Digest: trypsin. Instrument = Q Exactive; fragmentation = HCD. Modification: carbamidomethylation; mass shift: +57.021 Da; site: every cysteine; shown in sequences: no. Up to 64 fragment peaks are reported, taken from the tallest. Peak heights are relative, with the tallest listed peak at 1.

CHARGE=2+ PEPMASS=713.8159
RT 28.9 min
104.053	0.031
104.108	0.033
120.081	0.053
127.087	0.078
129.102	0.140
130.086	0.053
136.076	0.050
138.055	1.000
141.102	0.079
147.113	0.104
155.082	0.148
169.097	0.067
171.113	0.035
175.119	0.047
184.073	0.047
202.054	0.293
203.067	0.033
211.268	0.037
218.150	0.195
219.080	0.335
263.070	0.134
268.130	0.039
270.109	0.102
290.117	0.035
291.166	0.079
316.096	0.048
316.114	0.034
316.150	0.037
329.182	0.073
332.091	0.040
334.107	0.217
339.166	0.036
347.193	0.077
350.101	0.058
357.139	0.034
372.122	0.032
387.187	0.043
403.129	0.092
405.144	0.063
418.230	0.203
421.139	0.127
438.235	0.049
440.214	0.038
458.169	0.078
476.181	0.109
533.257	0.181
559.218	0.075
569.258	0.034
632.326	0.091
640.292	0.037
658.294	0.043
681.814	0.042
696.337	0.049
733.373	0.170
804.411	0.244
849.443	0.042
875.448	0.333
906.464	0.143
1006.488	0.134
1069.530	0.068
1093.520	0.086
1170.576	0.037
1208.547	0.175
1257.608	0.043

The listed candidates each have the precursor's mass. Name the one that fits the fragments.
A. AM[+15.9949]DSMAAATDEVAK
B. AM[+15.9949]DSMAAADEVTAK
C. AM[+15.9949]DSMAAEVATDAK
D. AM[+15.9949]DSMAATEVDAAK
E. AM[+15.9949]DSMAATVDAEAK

Answer: E

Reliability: confident
Explained peaks: 147.113 y1 | 218.150 y2 | 347.193 y3 | 418.230 y4 | 533.257 y5 | 632.326 y6 | 733.373 y7 | 804.411 y8 | 875.448 y9 | 1006.488 y10 | 1093.520 y11 | 1208.547 y12 | 219.080 b2 | 334.107 b3 | 421.139 b4 | 129.102 y1-18 | 130.086 y1-17 | 329.182 y3-18 | 155.082 b2-64 | 270.109 b3-64 | 316.096 b3-18 | 357.139 b4-64 | 403.129 b4-18 | 559.218 b6-64 | 681.814 p-64^2 | 203.067 DS internal | 263.070 M[+15.9949]D internal | 290.117 SMA internal | 316.114 DAE internal | 316.150 TVD internal | 332.091 M[+15.9949]DS-18 internal | 350.101 M[+15.9949]DS internal | 387.187 ATVD internal | 405.144 DSMA internal | 104.053 imm. M